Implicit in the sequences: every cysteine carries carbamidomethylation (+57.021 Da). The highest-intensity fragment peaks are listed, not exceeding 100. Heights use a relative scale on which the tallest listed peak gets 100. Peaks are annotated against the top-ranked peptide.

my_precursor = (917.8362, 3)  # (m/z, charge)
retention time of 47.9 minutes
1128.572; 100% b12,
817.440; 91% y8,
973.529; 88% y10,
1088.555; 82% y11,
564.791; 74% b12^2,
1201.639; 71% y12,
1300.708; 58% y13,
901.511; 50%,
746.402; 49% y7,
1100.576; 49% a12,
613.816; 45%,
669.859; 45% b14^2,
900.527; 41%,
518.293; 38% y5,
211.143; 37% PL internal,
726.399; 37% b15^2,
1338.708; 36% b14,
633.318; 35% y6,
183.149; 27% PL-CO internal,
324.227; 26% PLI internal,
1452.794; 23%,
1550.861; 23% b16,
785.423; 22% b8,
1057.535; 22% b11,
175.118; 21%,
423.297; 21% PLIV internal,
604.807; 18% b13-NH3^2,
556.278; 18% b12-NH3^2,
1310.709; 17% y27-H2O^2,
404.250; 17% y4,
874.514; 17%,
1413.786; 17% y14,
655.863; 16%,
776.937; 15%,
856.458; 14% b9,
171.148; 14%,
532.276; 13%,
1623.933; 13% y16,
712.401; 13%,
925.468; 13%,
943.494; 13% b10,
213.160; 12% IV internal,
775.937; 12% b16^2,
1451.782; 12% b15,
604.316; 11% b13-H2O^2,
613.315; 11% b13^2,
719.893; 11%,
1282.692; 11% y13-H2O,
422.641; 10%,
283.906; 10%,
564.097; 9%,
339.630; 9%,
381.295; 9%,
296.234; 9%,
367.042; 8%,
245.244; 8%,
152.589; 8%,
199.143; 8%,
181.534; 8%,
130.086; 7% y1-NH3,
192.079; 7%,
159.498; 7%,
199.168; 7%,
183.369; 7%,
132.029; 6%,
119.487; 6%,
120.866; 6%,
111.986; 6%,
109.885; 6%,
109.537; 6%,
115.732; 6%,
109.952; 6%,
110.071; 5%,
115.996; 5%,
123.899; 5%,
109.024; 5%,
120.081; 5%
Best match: IRGGSSLNASNAPLIVIDGVALDNTGVK
Probability: 99%
Lower-ranked matches: none found
Mods: none; Elemental formula: C118H203N35O40; Calculated mass: 2750.4927 Da; Intensity explained: 72%; Cleavages seen: 16 of 27; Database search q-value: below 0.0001; Precursor neutral mass: 2750.487 Da; Residues the ladder does not order: I1-N8, G19-V20, T25-K28

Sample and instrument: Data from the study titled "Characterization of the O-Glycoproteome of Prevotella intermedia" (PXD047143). Taxon: Prevotella intermedia ATCC 25611 = DSM 20706. Sample conditions: strain: ATCC 25611. The protease here was trypsin. Instrument: Orbitrap Fusion Lumos.